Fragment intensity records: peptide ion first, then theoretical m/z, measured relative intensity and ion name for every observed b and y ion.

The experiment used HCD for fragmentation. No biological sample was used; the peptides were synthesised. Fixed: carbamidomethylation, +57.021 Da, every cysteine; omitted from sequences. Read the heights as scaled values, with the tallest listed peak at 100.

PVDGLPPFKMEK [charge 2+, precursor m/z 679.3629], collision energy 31
147.113 5 y1
197.128 16 b2
276.155 1 y2
312.155 20 b3
369.177 27 b4
407.196 4 y3
438.736 5 y7++
482.261 15 b5
535.291 3 y4
579.314 3 b6
581.302 2 y10++
630.836 1 y11++
682.359 1 y5
779.412 8 y6
823.435 1 b8
876.465 100 y7
989.549 2 y8
1046.570 8 y9
1082.570 1 b10
1161.597 22 y10
1211.613 2 b11
1260.666 4 y11

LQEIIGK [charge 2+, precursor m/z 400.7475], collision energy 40
147.113 37 y1
204.134 100 y2
242.150 19 b2
317.218 51 y3
371.193 27 b3
430.302 13 y4
559.345 13 y5
687.404 4 y6

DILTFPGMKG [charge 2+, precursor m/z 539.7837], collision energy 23
204.134 8 y2
229.118 91 b2
342.202 32 b3
425.728 24 y8++
443.250 19 b4
489.249 40 y5
636.317 39 y6
737.365 81 y7
850.449 100 y8

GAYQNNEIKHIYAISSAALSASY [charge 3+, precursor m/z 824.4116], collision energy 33
182.081 100 y1
269.113 85 y2
292.129 19 b3
340.150 6 y3
578.281 8 b10++
634.823 12 b11++
716.354 19 b12++
751.873 50 b13++
808.415 53 b14++
851.931 14 b15++
930.966 45 b17++
966.484 81 b18++
1066.542 9 b20++
1268.638 13 b11